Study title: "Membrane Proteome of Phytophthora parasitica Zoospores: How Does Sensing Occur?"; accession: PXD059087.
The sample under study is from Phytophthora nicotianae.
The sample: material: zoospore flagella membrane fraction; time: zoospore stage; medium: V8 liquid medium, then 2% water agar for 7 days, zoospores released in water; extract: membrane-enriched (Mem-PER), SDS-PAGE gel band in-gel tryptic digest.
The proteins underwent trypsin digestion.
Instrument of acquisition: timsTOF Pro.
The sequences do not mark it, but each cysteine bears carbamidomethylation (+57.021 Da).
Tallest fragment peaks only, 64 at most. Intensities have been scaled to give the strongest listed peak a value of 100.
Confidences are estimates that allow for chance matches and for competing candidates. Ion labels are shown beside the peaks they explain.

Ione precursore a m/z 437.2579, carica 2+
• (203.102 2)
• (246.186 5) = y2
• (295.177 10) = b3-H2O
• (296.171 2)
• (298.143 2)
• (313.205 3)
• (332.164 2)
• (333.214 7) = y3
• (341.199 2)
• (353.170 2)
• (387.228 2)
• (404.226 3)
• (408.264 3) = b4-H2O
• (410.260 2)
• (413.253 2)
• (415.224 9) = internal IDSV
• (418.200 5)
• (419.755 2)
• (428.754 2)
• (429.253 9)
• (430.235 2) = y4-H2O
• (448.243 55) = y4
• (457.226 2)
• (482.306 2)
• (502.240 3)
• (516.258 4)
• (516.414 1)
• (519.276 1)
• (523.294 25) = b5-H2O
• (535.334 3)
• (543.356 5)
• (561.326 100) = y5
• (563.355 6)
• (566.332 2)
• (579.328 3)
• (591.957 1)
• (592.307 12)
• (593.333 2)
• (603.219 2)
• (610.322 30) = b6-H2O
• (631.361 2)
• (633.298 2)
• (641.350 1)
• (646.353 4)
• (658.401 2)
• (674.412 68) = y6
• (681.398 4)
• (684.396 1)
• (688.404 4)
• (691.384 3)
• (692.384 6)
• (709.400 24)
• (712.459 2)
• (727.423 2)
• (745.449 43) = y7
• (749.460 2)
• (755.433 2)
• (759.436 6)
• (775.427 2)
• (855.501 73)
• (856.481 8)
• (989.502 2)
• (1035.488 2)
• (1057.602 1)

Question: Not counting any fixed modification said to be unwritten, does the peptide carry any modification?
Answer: Nope.

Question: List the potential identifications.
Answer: QAIIDSVK (secure)